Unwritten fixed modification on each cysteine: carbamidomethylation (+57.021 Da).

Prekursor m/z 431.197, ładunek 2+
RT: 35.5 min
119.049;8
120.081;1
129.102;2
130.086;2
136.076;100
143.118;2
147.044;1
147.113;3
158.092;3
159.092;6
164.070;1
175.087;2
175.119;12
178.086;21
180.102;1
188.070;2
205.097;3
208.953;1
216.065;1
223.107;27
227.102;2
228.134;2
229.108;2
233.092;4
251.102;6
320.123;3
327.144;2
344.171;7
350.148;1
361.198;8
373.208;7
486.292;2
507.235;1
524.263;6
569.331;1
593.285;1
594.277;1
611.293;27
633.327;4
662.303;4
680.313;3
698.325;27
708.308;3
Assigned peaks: 175.12 -> y1 +R, 361.20 -> y2 +W, 524.26 -> y3 +Y, 611.29 -> y4 +S, 698.33 -> y5 +S, 251.10 -> b2 +YS, 158.09 -> y1-NH3, 344.17 -> y2-NH3, 507.24 -> y3-NH3, 593.29 -> y4-H2O, 680.31 -> y5-H2O, 233.09 -> b2-H2O, 320.12 -> b3-H2O, 223.11 -> a2, 350.15 -> internal YW, 136.08 -> imm(Y), 159.09 -> imm(W)
Proposed peptides:
1. YSSYWR [0.99]
Mods: none | Molecular formula: C41H52N10O11 | Backbone bonds with an ion: 5 of 5 | Protein match: TLR adapter interacting with SLC15A4 on the lysosome (TASL, Q9HAI6) | Order not fixed by the main ion series: none

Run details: The analysed material came from Homo sapiens. Digestion protease: trypsin. Dissociation method: HCD.